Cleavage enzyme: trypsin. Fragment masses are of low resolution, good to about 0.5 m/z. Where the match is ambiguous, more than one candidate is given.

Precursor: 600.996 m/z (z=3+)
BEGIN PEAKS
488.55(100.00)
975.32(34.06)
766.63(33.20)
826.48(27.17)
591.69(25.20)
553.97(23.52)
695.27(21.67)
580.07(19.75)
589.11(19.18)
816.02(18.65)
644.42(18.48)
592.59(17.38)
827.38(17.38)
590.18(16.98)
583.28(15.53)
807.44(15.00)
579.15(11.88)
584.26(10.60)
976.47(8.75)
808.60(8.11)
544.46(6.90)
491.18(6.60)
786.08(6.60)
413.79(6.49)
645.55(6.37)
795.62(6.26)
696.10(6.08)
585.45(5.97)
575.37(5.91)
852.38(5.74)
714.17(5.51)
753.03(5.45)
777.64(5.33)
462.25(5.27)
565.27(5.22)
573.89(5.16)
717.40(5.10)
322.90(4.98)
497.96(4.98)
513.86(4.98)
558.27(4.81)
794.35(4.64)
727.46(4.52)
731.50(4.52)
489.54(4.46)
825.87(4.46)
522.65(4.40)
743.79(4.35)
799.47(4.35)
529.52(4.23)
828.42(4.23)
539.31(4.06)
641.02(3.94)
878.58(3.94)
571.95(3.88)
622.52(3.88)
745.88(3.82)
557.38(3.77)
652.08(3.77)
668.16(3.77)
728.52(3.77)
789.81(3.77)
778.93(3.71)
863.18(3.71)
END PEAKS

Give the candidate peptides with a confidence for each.
- AVVPQSIMPAYPWLTK [0.99]

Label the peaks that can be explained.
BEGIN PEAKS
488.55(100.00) [y8++]
975.32(34.06) [unassigned]
766.63(33.20) [y13++]
826.48(27.17) [b8]
591.69(25.20) [unassigned]
553.97(23.52) [y9++]
695.27(21.67) [b7]
580.07(19.75) [unassigned]
589.11(19.18) [unassigned]
816.02(18.65) [y14++]
644.42(18.48) [y5]
592.59(17.38) [unassigned]
827.38(17.38) [b8 isotope]
590.18(16.98) [unassigned]
583.28(15.53) [unassigned]
807.44(15.00) [y6]
579.15(11.88) [b11++]
584.26(10.60) [unassigned]
976.47(8.75) [unassigned]
808.60(8.11) [y6 isotope]
544.46(6.90) [unassigned]
491.18(6.60) [unassigned]
786.08(6.60) [unassigned]
413.79(6.49) [unassigned]
645.55(6.37) [y5 isotope]
795.62(6.26) [unassigned]
696.10(6.08) [b7 isotope]
585.45(5.97) [unassigned]
575.37(5.91) [unassigned]
852.38(5.74) [unassigned]
714.17(5.51) [unassigned]
753.03(5.45) [unassigned]
777.64(5.33) [unassigned]
462.25(5.27) [b9++]
565.27(5.22) [b6-NH3]
573.89(5.16) [unassigned]
717.40(5.10) [unassigned]
322.90(4.98) [unassigned]
497.96(4.98) [unassigned]
513.86(4.98) [unassigned]
558.27(4.81) [unassigned]
794.35(4.64) [unassigned]
727.46(4.52) [unassigned]
731.50(4.52) [unassigned]
489.54(4.46) [unassigned]
825.87(4.46) [unassigned]
522.65(4.40) [unassigned]
743.79(4.35) [unassigned]
799.47(4.35) [unassigned]
529.52(4.23) [unassigned]
828.42(4.23) [unassigned]
539.31(4.06) [unassigned]
641.02(3.94) [unassigned]
878.58(3.94) [unassigned]
571.95(3.88) [unassigned]
622.52(3.88) [unassigned]
745.88(3.82) [unassigned]
557.38(3.77) [unassigned]
652.08(3.77) [unassigned]
668.16(3.77) [unassigned]
728.52(3.77) [unassigned]
789.81(3.77) [unassigned]
778.93(3.71) [unassigned]
863.18(3.71) [unassigned]
END PEAKS

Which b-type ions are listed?
b7, b8, b9 and b11.